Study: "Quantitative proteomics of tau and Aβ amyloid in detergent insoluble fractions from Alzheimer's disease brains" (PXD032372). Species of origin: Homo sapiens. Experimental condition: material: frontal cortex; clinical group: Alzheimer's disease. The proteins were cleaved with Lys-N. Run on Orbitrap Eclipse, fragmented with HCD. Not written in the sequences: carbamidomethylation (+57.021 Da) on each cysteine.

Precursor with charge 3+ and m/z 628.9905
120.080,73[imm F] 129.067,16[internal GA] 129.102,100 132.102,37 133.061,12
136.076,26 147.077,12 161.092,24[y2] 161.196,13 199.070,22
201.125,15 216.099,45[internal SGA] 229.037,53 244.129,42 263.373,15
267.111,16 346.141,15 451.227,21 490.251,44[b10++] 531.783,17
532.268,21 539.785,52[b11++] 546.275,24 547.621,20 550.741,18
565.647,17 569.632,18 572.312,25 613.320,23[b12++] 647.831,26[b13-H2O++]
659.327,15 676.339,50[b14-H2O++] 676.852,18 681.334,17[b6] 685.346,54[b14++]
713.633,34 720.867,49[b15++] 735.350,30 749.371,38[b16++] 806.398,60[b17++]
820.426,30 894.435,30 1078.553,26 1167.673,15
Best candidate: KEQASHLGGAVFSGAGNIAA
P(correct): 90%
Monoisotopic mass: 1883.9490 Da; Mass error: +0.4 ppm; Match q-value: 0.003; Source protein: Beta-synuclein (SNCB, Q16143); Position in protein: 60-79